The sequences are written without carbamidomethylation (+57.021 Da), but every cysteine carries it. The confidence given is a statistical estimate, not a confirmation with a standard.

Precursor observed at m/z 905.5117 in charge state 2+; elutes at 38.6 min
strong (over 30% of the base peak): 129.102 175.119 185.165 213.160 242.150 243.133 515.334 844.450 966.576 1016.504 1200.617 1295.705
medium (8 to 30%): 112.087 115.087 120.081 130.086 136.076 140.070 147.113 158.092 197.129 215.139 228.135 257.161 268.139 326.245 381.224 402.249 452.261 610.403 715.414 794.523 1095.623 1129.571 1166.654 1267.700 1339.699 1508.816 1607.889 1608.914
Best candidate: LVLQRALGDEAELGAVR
Confidence in the match: confident
Modifications: none | Formula: C78H136N24O25 | Calculated monoisotopic mass: 1809.0108 Da | Precursor mass error: -1.1 ppm | Share of listed intensity explained: 78% | Order not shown by the fragments: L1-V2, Q4-R5, G8-D9, G14-V16
Fragment ions: y1 +R at 175.119, y4 +GAV at 402.249, y5 +L at 515.334, y7 +AE at 715.414, y8 +E at 844.450, y10 +GD at 1016.504, y11 +L at 1129.571, y12 +A at 1200.617, b2 +LV at 213.160, b3 +L at 326.245, b5 +QR at 610.403, b7 +AL at 794.523, b9 +GD at 966.576, b10 +E at 1095.623, b11 +A at 1166.654, b12 +E at 1295.705, y1-17 at 158.092, y2-17 at 257.161, y13-17 at 1339.699, a2 at 185.165, a12 at 1267.700, EL-28 internal at 215.139, GAV internal at 228.135, LQ internal at 242.150, EL internal at 243.133, imm(R-17) at 112.087

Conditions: Conditions of this sample: run type: standard. Fragmented using HCD. Sample: chemically synthesised peptides.